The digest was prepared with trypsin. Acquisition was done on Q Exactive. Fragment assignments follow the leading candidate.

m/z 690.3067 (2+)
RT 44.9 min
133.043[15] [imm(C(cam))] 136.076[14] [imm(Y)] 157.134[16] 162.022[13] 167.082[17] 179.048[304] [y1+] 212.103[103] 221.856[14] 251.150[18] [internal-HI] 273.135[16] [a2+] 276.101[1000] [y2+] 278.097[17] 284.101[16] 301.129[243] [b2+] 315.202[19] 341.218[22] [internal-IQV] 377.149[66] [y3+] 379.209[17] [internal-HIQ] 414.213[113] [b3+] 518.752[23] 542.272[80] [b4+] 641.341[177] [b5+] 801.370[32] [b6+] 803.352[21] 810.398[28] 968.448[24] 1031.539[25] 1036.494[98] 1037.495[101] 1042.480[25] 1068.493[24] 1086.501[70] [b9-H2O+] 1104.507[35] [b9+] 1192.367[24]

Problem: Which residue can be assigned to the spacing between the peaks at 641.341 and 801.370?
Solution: Between the peaks lies a gap of 160.029, matching cysteine (C) with carbamidomethylation, for which the residue mass is 160.031.

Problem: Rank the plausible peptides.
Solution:
1. YHIQVC(+57.02)TTTPC(+57.02) (confident)

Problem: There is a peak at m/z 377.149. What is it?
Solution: mz=377.149; ion=y3+; description=the last 3 residues (TPC), charge 1+